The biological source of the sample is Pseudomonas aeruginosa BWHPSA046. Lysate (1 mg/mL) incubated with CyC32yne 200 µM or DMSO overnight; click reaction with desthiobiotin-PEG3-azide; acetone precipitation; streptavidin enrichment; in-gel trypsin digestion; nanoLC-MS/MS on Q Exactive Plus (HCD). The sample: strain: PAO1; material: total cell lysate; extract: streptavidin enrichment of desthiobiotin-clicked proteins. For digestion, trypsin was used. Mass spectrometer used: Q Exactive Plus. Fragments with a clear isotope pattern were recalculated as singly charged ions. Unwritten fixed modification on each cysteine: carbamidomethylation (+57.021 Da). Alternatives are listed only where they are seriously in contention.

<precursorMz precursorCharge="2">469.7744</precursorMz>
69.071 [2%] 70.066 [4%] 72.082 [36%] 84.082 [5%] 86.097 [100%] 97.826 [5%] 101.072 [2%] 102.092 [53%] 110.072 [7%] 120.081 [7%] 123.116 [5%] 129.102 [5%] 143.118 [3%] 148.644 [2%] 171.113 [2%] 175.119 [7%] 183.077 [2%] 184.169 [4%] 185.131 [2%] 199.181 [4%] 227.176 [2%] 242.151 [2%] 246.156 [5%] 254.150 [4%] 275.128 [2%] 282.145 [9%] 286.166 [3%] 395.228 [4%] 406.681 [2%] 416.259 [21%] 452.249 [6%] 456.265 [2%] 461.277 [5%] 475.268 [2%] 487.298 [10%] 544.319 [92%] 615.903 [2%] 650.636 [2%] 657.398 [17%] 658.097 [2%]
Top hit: (pyro)-QAVLGAGLAR, 99%
Modifications: cyclisation to pyroglutamate on the N-terminus
Elemental formula: C41H71N13O12
Calculated monoisotopic mass: 937.5345 Da
Precursor error: -0.3 ppm
Fragment assignments: 72.08 -> imm(V), 86.10 -> imm(L/I), 101.07 -> imm(Q), 143.12 -> int(AV-CO), 171.11 -> int(AV), 175.12 -> y1+, 183.08 -> b2+, 242.15 -> int(LGA), 246.16 -> y2+, 254.15 -> a3+, 282.15 -> b3+, 395.23 -> b4+, 416.26 -> y4+, 452.25 -> b5+, 487.30 -> y5+, 544.32 -> y6+, 657.40 -> y7+